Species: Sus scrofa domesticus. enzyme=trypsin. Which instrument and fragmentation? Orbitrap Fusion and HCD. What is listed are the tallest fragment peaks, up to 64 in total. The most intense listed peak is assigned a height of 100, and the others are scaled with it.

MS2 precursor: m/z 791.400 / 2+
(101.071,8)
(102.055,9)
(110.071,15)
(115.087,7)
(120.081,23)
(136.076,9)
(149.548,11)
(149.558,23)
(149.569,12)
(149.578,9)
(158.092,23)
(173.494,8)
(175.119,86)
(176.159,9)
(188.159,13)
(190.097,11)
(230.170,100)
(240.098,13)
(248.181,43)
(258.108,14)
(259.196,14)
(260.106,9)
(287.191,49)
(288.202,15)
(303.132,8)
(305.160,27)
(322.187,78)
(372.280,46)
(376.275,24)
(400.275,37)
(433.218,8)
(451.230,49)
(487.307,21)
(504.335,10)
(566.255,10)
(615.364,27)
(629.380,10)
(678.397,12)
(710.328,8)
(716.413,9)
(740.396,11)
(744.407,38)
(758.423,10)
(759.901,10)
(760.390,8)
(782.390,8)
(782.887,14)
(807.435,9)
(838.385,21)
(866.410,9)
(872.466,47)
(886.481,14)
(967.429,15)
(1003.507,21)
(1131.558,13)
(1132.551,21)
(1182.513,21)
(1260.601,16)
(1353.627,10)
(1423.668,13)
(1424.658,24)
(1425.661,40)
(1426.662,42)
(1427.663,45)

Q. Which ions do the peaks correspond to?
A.
- 175.119: y1 +R
- 322.187: y2 +F
- 451.230: y3 +E
- 710.328: y5 +MQ
- 838.385: y6 +Q
- 967.429: y7 +E
- 1182.513: y9 +SQ
- 287.191: b1 +[TMT6plex]-G
- 400.275: b2 +I
- 487.307: b3 +S
- 615.364: b4 +Q
- 744.407: b5 +E
- 872.466: b6 +Q
- 1003.507: b7 +M
- 1131.558: b8 +Q
- 1260.601: b9 +E
- 158.092: y1-NH3
- 305.160: y2-NH3
- 433.218: y3-H2O
- 259.196: a1
- 372.280: a2
- 716.413: a5
- 782.390: prec-H2O²⁺
- 782.887: prec-NH3²⁺
- 240.098: internal-QE-H2O
- 258.108: internal-QE
- 260.106: internal-QM
- 101.071: imm Q
- 102.055: imm E
- 120.081: imm F
- 230.170: intact tag

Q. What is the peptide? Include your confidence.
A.
1. [TMT6plex]-GISQEQMQEFR - high

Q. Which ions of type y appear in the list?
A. y1, y2, y3, y5, y6, y7 and y9.